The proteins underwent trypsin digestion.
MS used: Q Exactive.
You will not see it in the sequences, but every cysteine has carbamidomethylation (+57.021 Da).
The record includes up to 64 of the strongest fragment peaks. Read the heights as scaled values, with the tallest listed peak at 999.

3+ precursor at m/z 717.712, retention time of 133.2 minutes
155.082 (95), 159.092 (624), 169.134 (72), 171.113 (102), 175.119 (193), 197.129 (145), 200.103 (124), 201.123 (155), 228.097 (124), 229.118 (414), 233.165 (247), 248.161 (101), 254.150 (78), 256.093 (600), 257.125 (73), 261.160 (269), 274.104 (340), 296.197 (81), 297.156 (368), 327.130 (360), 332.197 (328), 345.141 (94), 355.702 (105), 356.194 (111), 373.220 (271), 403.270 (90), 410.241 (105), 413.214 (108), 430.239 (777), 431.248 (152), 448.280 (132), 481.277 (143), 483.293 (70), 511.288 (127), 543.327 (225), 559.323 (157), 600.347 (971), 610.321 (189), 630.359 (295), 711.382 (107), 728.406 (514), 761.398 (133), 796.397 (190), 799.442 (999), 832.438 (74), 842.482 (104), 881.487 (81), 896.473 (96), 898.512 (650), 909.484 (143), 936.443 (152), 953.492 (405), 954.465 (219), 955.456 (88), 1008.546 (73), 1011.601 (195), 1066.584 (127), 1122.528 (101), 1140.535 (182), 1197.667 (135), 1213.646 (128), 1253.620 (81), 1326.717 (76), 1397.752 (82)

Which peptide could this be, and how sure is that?
DGTAPAQLAEWLVAQGLGPTR [very strong]

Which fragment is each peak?
  799.442 y8
  600.347 y6
  430.239 y4
  898.512 y9
  159.092 imm(W)
  256.093 b3-H2O
  728.406 y7
  297.156 PAQ internal
  327.130 b4-H2O
  274.104 b3
  373.220 y3
  543.327 y5
  1011.601 y10
  175.119 y1
  610.321 PAQLAE internal
  1140.535 b11
  936.443 b10-H2O
  481.277 PAQLA internal
  1197.667 y11
  200.103 AQ internal
  356.194 y3-NH3
  413.214 y4-NH3
  711.382 y7-NH3
  355.702 y7-H2O^2
  410.241 PAQL internal
  171.113 VA internal
  1122.528 b11-H2O
  155.082 GP internal
  345.141 b4
  1397.752 y13
  1253.620 b12
  881.487 y9-NH3
  1326.717 y12
  257.125 AQG internal

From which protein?
Precorrin-6y C5,15-methyltransferase (Decarboxylating), CbiE subunit (Pden_2538, A1B531), residues 148 to 168.

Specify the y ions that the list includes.
y1, y3, y4, y5, y6, y7, y8, y9, y10, y11, y12 and y13.